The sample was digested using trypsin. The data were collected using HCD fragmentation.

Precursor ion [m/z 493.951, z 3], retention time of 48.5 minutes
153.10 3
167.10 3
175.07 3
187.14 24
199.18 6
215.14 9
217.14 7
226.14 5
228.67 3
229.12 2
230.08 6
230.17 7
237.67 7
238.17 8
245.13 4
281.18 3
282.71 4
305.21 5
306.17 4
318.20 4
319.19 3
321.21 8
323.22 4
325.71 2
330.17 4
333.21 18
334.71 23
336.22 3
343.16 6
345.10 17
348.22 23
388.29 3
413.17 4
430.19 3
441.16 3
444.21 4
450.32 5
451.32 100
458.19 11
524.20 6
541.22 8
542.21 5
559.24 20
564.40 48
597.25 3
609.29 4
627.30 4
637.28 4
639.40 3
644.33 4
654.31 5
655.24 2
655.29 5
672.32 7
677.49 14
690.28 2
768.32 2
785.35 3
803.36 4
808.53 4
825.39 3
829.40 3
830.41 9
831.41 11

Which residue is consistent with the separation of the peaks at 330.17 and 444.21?
They sit 114.04 apart, and that matches asparagine (N) (residue mass 114.04).

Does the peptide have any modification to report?
Yes, a TMTpro tag on K10.

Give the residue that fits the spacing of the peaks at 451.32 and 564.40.
Difference 113.08, in line with leucine or isoleucine (L/I) (residue mass 113.08).

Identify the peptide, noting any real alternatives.
TLDNDIMLIK(+304.21) [99%]

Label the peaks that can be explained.
187.14 (a2) | 215.14 (b2) | 217.14 (IM-CO internal) | 229.12 (LD internal) | 230.08 (DN internal) | 245.13 (IM internal) | 282.71 (y2++) | 305.21 (tag ion) | 330.17 (b3) | 343.16 (LDN internal) | 345.10 (DND internal) | 444.21 (b4) | 451.32 (y1) | 458.19 (LDND internal) | 541.22 (b5-H2O) | 542.21 (b5-NH3) | 559.24 (b5) | 564.40 (y2) | 644.33 (a6) | 654.31 (b6-H2O) | 655.29 (b6-NH3) | 672.32 (b6) | 677.49 (y3) | 785.35 (b7-H2O) | 803.36 (b7) | 808.53 (y4)

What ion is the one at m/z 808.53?
Ion: y4. m/z: 808.53. Corresponds to the last 4 residues (MLIK), charge 1+.